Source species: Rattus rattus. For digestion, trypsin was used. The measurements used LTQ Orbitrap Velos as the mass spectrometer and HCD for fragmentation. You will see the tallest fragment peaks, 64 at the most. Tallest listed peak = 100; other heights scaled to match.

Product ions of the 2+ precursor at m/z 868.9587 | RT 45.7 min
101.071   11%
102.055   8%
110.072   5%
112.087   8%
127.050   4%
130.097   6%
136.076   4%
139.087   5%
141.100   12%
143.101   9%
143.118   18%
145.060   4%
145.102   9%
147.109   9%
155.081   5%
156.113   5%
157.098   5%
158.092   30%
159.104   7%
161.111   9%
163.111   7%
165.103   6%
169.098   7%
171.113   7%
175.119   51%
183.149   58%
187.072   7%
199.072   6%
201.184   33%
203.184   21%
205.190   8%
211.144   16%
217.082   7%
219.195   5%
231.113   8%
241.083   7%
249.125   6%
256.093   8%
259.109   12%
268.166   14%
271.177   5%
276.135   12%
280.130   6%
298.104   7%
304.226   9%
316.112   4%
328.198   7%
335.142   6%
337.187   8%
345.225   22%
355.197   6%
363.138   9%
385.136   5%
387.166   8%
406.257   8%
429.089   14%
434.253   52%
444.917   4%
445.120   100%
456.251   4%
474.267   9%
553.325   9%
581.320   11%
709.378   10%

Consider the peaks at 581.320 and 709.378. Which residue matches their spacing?
They sit 128.058 apart, and that matches glutamine (Q) (residue mass 128.059).

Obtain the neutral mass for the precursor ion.
1735.903 Da. Working: subtract the proton mass 1.00728 from the m/z, then multiply by 2.

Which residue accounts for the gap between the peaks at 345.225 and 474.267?
Observed difference: 129.042. Matching residue: glutamate (E). Residue mass: 129.043.

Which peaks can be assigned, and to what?
mz,ion
175.119,y1 +R
345.225,y3 +GL
474.267,y4 +E
434.253,b1 +(itraq8)-E
581.320,b2 +F
709.378,b3 +Q
158.092,y1-NH3
271.177,y2-NH3
328.198,y3-NH3
456.251,y4-H2O
406.257,a1
553.325,a2
268.166,PIG internal
298.104,EEG-H2O internal
316.112,EEG internal
355.197,PIGS internal
101.071,Imm-Q
102.055,Imm-E
112.087,Imm-R-NH3

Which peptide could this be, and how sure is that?
(itraq8)-EFQAPIGSEEGLR 99%

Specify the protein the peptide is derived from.
Exonuclease 3'-5' domain-containing protein 2 (Exd2, B2GUW4, Rattus norvegicus), residues 507 to 519.

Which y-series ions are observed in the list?
y1, y3 and y4.